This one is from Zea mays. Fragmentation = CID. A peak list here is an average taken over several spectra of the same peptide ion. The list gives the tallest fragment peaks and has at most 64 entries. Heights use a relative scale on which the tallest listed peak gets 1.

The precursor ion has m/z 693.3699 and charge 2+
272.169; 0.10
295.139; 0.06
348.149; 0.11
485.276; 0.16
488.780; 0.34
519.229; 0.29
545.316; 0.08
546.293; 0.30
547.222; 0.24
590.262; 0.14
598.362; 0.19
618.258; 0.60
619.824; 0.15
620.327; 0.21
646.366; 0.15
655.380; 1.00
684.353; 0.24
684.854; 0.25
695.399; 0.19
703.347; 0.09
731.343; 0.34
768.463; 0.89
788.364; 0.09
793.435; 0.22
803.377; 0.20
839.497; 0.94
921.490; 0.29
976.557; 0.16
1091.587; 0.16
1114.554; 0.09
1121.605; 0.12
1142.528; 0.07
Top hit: FFDHAIGINVPR - 99%
Elemental formula: C65H96N18O16; Calculated mass: 1384.7252 Da; Share of listed intensity explained: 83%; Order not shown by the fragments: N9-V10, P11-R12
Annotation: [(272.169, "y2 +PR"), (485.276, "y4 +NV"), (598.362, "y5 +I"), (655.380, "y6 +G"), (768.463, "y7 +I"), (839.497, "y8 +A"), (976.557, "y9 +H"), (488.780, "y9++"), (1091.587, "y10 +D"), (546.293, "y10++"), (619.824, "y11++ +F"), (295.139, "b2 +FF"), (547.222, "b4 +DH"), (618.258, "b5 +A"), (731.343, "b6 +I"), (788.364, "b7 +G"), (1114.554, "b10 +INV"), (519.229, "a4"), (590.262, "a5"), (703.347, "a6"), (684.353, "parent-H2O++"), (684.854, "parent-NH3++"), (620.327, "y11++ isotope")]